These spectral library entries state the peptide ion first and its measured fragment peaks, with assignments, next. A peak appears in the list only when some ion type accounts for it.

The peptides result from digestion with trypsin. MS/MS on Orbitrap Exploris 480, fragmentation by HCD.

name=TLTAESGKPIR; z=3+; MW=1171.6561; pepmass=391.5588
#Peak m/z	Abundance	assignment
145.10	32.5	int. TA-CO
155.08	3.2	int. TA-H2O
173.09	27.5	int. TA
175.12	8.3	y(1)
186.12	3.6	int. GK
187.14	100.0	a(2)
193.13	2.9	y(3)++
197.13	1.9	b(2)-H2O
201.09	3.3	int. AE
215.14	13.7	b(2)
255.15	1.2	int. SGK-H2O
273.16	1.1	int. SGK
284.12	1.5	int. TAE-H2O
288.20	1.1	y(2)
298.18	1.9	b(3)-H2O
302.14	4.2	int. TAE
329.21	9.1	y(6)++
368.23	2.2	y(3)-NH3
384.72	10.5	y(7)-H2O++
385.26	25.2	y(3)
385.56	1.5	precursor-H2O+++
389.17	1.4	int. TAES
393.73	11.8	y(7)++
420.24	1.9	y(8)-H2O++
429.25	16.1	y(8)++
470.76	3.0	y(9)-H2O++
479.77	36.6	y(9)++
513.36	3.9	y(4)
527.30	2.0	y(10)-H2O++
536.31	2.4	y(10)++
570.37	12.7	y(5)
640.38	2.0	y(6)-NH3
657.40	33.6	y(6)
768.44	2.8	y(7)-H2O
786.45	27.5	y(7)
857.48	7.7	y(8)
Confidence: 99%

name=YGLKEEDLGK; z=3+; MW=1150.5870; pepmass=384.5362
#Peak m/z	Abundance	assignment
129.10	37.5	y(1)-H2O
130.09	5.3	y(1)-NH3
136.08	100.0	Y immonium
143.12	11.9	int. GL-CO
147.11	9.5	y(1)
171.11	1.4	int. GL
186.12	3.0	y(2)-H2O
187.11	1.7	y(2)-NH3
204.13	13.6	y(2)
221.09	1.1	b(2)
242.19	1.2	int. LK
317.22	8.6	y(3)
356.11	1.1	int. EED-H2O
374.12	1.6	int. EED
401.21	3.5	y(7)-NH3++
409.71	9.3	y(7)++
432.24	2.7	y(4)
485.77	1.4	y(9)-H2O++
494.77	7.4	y(9)++
561.29	2.4	y(5)
672.32	7.1	y(6)-H2O
690.33	15.7	y(6)
818.42	8.6	y(7)
Confidence: 99%